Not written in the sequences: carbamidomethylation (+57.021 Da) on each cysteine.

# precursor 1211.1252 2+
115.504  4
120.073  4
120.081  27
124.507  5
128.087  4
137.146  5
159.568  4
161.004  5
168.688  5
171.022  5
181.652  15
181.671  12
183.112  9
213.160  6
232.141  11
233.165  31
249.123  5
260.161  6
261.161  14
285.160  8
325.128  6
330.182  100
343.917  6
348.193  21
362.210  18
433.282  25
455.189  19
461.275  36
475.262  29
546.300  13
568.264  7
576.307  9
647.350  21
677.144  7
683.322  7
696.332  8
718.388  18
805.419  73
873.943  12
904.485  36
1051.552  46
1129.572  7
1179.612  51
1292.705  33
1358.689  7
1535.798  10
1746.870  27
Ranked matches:
  VTFIVDPNNEIQFVSATAGSVGR, 99%
Elemental formula: C107H169N29O35 | Monoisotopic mass: 2420.2336 Da | Precursor mass error: +0.9 ppm | Explained intensity: 84% | Taxon: Mycobacterium tuberculosis | Measured neutral mass: 2420.236 Da
Peaks accounted for: 330.182 is b3-H2O+, 805.419 is y9+, 1179.612 is y12+, 1051.552 is y11+, 904.485 is y10+, 461.275 is b4+, 1292.705 is y13+, 233.165 is internal-FI-CO, 475.262 is y5+, 1746.870 is y17+, 120.081 is imm F, 433.282 is a4+, 348.193 is b3+, 647.350 is y7+, 455.189 is internal-PNNE, 362.210 is internal-TFI, 718.388 is y8+, 261.161 is internal-FI, 546.300 is y6+, 873.943 is y17++, 232.141 is y2+, 1535.798 is y15+, 183.112 is b2-H2O+, 696.332 is internal-PNNEIQ, 1129.572 is b10+, 213.160 is internal-IV, 249.123 is internal-TF

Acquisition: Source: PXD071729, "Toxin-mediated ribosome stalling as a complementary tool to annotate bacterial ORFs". Organism of origin: Mycobacterium tuberculosis H37Rv. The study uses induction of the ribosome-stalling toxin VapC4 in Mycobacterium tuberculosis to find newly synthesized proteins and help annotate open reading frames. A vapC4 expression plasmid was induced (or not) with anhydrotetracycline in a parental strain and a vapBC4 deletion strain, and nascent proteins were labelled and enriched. Digested with trypsin. The peptides were measured on Orbitrap Eclipse.